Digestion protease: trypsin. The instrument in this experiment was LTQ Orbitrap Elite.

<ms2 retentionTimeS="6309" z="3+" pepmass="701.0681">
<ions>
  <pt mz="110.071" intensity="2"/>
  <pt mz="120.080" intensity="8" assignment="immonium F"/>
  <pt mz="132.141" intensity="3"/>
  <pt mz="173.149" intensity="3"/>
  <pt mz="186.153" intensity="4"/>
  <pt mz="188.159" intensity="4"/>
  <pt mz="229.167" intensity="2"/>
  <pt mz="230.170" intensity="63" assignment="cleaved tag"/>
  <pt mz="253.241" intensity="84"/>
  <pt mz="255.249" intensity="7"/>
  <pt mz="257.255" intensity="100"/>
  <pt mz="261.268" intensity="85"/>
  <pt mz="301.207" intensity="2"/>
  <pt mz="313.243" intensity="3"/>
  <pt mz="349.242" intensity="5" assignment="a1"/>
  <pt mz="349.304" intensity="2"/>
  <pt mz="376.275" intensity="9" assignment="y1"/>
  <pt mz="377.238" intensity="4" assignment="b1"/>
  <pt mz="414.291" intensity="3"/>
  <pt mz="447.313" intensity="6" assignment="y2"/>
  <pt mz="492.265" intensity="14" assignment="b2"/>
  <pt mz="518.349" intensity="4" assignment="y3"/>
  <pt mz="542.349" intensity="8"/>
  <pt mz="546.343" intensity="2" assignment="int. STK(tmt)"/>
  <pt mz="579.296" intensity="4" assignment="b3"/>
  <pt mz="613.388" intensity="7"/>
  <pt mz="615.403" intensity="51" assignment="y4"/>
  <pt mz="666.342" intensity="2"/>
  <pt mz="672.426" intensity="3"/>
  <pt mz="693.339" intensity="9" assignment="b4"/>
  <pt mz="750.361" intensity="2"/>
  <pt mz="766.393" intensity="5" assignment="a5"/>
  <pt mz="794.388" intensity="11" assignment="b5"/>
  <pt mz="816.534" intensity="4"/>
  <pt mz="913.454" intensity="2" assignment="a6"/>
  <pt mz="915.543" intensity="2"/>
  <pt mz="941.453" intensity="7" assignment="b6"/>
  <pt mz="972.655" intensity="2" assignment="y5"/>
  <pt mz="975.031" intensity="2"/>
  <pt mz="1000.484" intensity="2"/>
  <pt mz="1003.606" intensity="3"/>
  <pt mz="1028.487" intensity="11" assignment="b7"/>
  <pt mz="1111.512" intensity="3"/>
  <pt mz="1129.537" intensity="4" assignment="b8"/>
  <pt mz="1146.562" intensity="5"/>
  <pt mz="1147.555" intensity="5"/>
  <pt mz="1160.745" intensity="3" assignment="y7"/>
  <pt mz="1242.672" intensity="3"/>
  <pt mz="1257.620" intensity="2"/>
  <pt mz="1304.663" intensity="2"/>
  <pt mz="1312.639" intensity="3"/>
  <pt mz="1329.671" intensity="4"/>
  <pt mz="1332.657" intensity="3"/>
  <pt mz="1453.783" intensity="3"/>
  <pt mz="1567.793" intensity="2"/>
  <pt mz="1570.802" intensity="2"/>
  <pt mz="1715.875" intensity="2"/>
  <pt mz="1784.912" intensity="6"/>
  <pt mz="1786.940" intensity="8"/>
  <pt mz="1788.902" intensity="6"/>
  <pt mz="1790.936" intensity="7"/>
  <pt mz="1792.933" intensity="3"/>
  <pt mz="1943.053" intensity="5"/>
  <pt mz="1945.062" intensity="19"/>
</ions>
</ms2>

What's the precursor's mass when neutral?
2100.182 Da [(m/z − 1.00728) × 3].

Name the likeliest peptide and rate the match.
- (tmt)-FDSNTFSTK(tmt)PAAK(tmt): secure, 99%

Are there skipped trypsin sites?
No, none.